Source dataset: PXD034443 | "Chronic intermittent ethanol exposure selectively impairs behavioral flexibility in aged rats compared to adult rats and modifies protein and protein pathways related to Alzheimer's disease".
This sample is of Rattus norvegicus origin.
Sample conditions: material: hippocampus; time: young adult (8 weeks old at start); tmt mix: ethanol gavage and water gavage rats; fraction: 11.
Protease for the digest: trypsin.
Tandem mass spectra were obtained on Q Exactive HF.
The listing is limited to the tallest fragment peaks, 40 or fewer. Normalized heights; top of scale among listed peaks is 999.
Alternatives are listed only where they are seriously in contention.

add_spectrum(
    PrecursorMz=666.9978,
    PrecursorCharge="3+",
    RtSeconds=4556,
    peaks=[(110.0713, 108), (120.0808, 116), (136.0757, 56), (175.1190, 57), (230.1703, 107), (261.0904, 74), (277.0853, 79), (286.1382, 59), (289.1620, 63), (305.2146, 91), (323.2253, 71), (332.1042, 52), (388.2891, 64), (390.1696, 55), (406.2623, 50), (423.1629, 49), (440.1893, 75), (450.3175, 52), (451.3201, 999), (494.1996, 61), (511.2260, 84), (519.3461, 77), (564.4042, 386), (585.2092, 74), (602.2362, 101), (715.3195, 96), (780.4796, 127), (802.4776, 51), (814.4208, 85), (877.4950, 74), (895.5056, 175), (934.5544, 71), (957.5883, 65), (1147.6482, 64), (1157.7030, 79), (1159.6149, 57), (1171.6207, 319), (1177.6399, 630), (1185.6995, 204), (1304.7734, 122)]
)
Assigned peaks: whole tag at 305.2146; b3 at 332.1042; IM[+15.9949]E internal at 390.1696; y1 at 451.3201; y2 at 564.4042; b6-NH3 at 585.2092; b6 at 602.2362; b7 at 715.3195; y4 at 780.4796; y5-H2O at 877.4950; y5 at 895.5056
Best match: C[+57.0215]GNQAAIM[+15.9949]ELDDTLK[+304.2071] 99%
PTMs: carbamidomethylation on C1, oxidation on M8 and a TMTpro tag on K15; Calculated monoisotopic mass: 1997.9723 Da; Mass error: -0.3 ppm; Explained intensity: 42%; Backbone bonds with an ion: 7 of 14; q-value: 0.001; Observed mass: 1997.972 Da